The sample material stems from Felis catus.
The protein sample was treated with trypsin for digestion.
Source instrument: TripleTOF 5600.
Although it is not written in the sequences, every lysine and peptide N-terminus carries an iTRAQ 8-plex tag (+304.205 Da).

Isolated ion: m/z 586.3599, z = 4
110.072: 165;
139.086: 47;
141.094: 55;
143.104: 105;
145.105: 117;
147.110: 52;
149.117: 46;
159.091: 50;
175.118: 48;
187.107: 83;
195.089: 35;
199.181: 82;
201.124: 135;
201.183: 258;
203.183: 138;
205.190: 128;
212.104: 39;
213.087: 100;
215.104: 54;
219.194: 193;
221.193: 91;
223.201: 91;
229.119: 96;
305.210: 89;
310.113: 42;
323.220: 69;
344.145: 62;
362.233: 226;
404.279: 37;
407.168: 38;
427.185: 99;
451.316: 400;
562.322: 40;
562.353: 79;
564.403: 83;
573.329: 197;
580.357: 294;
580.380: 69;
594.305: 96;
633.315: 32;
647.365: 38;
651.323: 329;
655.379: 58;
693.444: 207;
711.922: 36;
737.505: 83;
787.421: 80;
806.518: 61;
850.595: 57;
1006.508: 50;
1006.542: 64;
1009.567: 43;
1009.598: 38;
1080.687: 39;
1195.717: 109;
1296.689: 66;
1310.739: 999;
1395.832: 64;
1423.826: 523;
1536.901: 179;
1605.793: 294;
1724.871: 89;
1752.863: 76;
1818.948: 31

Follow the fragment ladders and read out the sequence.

For the precursor at m/z 586.3599 in charge state 4+, the neutral mass is 2341.410 Da.

The y ladder begins at 19.018 (water plus a proton) and is read from the C-terminus:
y1 451.316: +432.298 = K(+304.21)
y2 580.357: +129.041 = E
y3 693.444: +113.087 = L/I
y4 806.518: +113.074 = L/I
The whole peptide (MH+) lies 1535.90 above the last y ion, matching a gap, not read here

b ions in order from the N-terminus, measured from a proton (1.007):
b1 737.505: +736.498 = K(+304.21) with the terminal +304.21
b2 850.595: +113.090 = L/I
b4 1080.687: +230.092 = a gap, perhaps E + T, or M + V
b5 1195.717: +115.030 = D
b6 1310.739: +115.022 = D
b7 1423.826: +113.087 = L/I
b8 1536.901: +113.075 = L/I

Partial sequence: KL<230.092>DDLLLLEK. Read L as L or I.

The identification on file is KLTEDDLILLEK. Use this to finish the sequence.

Gap 230.092 -> TE (230.090)
The peptide's calculated mass is 2341.424 Da.

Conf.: almost certain, 99%
Assigned peaks:
b6 1310.739
b7 1423.826
y1 451.316
y2 580.357
y3 693.444
b8 1536.901
b5 1195.717
cleaved tag 305.210
b1 737.505
y2-H2O 562.353
a7 1395.832
internal DDL 344.145
y4 806.518
b2 850.595
b4 1080.687
b6-NH3^2 647.365